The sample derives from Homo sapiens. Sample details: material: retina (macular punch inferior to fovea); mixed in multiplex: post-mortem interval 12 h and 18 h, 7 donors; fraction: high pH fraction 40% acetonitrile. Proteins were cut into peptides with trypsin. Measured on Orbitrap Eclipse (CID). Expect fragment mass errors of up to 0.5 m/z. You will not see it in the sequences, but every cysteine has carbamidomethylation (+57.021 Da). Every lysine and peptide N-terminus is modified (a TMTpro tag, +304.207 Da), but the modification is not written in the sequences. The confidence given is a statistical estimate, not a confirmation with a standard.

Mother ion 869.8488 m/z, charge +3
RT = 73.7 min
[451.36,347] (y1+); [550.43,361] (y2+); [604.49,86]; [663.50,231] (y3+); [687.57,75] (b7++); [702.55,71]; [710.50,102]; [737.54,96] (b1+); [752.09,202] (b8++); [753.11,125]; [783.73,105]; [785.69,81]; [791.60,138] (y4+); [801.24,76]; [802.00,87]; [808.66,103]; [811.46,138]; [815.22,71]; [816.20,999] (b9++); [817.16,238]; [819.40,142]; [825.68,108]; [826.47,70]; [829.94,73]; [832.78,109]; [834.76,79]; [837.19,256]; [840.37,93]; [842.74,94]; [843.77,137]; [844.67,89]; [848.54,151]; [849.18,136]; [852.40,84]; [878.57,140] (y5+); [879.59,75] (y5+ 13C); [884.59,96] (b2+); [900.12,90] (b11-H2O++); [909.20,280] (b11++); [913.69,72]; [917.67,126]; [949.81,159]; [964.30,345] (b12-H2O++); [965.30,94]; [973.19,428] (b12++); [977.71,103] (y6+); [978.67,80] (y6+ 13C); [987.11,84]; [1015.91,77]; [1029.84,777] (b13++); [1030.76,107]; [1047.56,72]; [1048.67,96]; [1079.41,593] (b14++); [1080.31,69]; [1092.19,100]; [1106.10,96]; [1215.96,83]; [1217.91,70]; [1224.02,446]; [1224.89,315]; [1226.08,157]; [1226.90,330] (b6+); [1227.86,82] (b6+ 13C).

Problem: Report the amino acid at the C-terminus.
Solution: Lysine, K.

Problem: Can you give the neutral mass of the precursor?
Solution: Applying (m/z − 1.00728) × 3 yields 2606.525 Da.

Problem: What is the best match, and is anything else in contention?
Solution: KFPSGTFEQVSQLVK, very strong, 99%

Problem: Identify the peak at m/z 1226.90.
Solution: The peak at m/z 1226.90 is assigned to b6+, which represents the first 6 residues (KFPSGT), charge 1+.

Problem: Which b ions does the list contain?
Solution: b1, b2, b6, b7, b8, b9, b11, b12, b13 and b14.

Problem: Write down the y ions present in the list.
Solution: y1, y2, y3, y4, y5 and y6.

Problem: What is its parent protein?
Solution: Vitamin D-binding protein (GC, P02774), residues 51 to 65.